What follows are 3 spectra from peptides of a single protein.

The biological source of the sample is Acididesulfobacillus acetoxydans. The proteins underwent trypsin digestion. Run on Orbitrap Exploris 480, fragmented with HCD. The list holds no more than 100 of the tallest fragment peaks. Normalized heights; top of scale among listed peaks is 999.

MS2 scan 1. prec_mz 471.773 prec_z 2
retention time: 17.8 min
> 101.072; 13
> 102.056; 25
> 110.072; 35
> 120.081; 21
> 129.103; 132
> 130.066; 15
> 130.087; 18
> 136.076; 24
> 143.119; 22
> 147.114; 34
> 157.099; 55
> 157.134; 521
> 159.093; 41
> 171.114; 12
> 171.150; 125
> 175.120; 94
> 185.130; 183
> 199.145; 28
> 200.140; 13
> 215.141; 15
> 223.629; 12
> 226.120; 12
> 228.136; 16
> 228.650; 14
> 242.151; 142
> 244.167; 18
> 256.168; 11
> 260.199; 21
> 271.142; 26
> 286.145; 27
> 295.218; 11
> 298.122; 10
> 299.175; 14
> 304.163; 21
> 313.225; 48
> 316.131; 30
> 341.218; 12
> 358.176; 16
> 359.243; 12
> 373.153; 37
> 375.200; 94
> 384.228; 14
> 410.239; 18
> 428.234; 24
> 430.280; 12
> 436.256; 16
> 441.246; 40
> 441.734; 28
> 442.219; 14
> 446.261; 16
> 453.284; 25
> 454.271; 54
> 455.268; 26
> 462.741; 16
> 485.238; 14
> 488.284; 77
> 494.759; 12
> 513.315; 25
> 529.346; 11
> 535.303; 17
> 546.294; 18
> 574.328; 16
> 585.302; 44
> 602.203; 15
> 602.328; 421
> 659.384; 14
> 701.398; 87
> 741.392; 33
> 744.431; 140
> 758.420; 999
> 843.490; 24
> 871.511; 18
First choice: ALGVNLAER
Confidence in the match: 99%
Annotation: immonium E 102.056, GV-CO internal 129.103, LG-CO internal 143.119, GV internal 157.099, a2 157.134, LG internal 171.114, y1 175.120, b2 185.130, NL-CO internal 200.140, NL internal 228.136, b3 242.151, GVN internal 271.142, NLA internal 299.175, y2 304.163, a4 313.225, b4 341.218, y3-NH3 358.176, y3 375.200, LGVN internal 384.228, y8^2 436.256, b5 455.268, y4 488.284, y5-NH3 585.302, y5 602.328, y6 701.398, y7-NH3 741.392, y7 758.420, y8 871.511

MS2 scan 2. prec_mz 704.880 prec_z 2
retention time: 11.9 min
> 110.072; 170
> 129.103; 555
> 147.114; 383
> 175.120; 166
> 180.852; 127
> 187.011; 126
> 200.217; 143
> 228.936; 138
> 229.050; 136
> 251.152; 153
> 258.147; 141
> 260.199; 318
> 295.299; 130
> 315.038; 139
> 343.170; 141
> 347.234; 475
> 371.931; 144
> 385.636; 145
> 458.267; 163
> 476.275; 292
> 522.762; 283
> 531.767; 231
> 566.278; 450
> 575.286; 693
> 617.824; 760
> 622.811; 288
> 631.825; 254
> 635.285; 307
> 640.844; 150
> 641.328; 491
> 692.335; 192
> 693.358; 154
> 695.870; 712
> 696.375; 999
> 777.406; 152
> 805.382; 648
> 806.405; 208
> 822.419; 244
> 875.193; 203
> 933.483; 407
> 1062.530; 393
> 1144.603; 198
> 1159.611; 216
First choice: RGEYEGLKESIK
Confidence in the match: 99%
Annotation: y1-H2O 129.103, y1 147.114, KE internal 258.147, y2 260.199, b3 343.170, y3 347.234, y4-H2O 458.267, y4 476.275, b9-H2O^2 522.762, b9^2 531.767, b10-H2O^2 566.278, b10^2 575.286, y11-H2O^2 617.824, b11-H2O^2 622.811, b11^2 631.825, b5 635.285, p-H2O^2 695.870, p-NH3^2 696.375, b7 805.382, b8 933.483, b9 1062.530

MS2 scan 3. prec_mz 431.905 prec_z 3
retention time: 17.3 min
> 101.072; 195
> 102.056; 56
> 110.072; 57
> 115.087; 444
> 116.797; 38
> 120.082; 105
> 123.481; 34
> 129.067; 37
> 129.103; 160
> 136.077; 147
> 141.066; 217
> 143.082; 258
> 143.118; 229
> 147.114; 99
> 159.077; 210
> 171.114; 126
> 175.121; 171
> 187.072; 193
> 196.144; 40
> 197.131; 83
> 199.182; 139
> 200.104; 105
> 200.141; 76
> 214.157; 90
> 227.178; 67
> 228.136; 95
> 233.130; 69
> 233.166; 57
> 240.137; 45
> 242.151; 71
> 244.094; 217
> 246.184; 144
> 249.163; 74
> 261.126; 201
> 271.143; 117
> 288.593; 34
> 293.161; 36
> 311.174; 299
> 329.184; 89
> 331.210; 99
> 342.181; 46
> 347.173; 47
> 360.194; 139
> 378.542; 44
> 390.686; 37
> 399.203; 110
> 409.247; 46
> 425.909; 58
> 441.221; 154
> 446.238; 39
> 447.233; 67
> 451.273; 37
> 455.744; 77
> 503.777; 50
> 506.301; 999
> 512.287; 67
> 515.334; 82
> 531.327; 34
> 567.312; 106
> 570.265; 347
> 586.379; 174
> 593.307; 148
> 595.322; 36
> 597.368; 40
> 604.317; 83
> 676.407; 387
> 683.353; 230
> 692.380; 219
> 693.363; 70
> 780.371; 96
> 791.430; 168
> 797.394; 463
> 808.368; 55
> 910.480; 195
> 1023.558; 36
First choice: AAQLINLEEHR
Confidence in the match: 99%
Annotation: immonium Q 101.072, immonium E 102.056, immonium H 110.072, a2 115.087, b2 143.082, y1 175.121, b3 271.143, y5^2 342.181, y6-NH3^2 390.686, y6^2 399.203, p-H2O^3 425.909, y3 441.221, y7-NH3^2 447.233, y7^2 455.744, y8-NH3^2 503.777, y8^2 512.287, y9-H2O^2 567.312, y4 570.265, y5 683.353, y6-NH3 780.371, y6 797.394, y7 910.480, y8 1023.558
Probably mixed in: ADGIPYVK/2 at m/z 431.74, with y1 147.114, b2 187.072, b3 244.094, y2 246.184, y3 409.247, y4 506.301, y6 676.407, y7 791.430

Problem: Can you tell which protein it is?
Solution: glutamate formimidoyltransferase (DEACI_0871, A0A8S0W6X4).

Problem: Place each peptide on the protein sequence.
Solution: AAQLINLEEHR (93-103), RGEYEGLKESIK (167-178), ALGVNLAER (239-247).

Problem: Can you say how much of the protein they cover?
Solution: Residue count: 32 covered of 322 total (10%).